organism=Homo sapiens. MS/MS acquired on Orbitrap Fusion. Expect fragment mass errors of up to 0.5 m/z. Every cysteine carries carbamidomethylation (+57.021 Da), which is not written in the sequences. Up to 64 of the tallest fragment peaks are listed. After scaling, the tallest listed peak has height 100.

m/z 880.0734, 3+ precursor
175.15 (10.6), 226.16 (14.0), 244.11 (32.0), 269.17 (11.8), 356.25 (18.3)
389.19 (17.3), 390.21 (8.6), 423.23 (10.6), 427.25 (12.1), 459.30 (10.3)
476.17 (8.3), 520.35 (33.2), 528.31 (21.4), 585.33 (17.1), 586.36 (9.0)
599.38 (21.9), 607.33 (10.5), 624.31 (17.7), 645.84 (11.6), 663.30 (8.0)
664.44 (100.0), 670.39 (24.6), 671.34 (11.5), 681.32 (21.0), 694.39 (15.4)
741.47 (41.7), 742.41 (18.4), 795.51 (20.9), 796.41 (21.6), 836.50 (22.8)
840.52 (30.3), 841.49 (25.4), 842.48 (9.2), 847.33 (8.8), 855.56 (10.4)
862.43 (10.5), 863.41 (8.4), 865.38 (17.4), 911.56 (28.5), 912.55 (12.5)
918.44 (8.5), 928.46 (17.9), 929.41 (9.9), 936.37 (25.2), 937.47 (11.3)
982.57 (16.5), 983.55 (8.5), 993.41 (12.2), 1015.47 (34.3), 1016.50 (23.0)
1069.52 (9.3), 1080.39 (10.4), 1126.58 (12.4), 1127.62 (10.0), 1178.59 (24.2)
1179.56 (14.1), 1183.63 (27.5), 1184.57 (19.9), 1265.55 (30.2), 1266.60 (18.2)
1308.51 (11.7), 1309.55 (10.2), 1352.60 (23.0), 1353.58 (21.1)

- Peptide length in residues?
  Its length is 35 residues.

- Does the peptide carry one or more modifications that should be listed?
  Yes. Modification list: a heavy SILAC label on K35.

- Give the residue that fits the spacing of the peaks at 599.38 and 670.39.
  Delta = 71.01; match: alanine (A) (residue mass 71.04).

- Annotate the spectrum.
  269.17 y3 +GGK[+8.0142], 356.25 y4 +S, 427.25 y5 +A, 528.31 y6 +T, 599.38 y7 +A, 670.39 y8 +A, 741.47 y9 +A, 840.52 y10 +V, 911.56 y11 +A, 982.57 y12 +A, 1069.52 y13 +S, 1126.58 y14 +G, 1183.63 y15 +G, 694.39 y17++ +GF, 423.23 b6, 624.31 b9 +GGS, 681.32 b10 +G, 865.38 b12 +PS, 936.37 b13 +A, 993.41 b14 +G, 1308.51 b19, 663.30 b10-H2O, 847.33 b12-H2O, 918.44 b13-H2O, 645.84 b19-H2O++, 855.56 b24-H2O++, 1080.39 b15 or y28++, 671.34 y8 13C, 742.41 y9 13C, 912.55 y11 13C, 937.47 b13 13C, 983.55 y12 13C, 1127.62 y14 13C, 1184.57 y15 13C, 1309.55 b19 13C

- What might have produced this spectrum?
  HGGGGGGGSGPSAGSGGGGFGGSAAVAAATASGGK[+8.0142] (confidence 0.99)

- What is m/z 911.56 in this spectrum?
  m/z 911.56 is y11: the last 11 residues (AVAAATASGGK), charge 1+.

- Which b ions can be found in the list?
  b6, b9, b10, b12, b13, b14 and b19.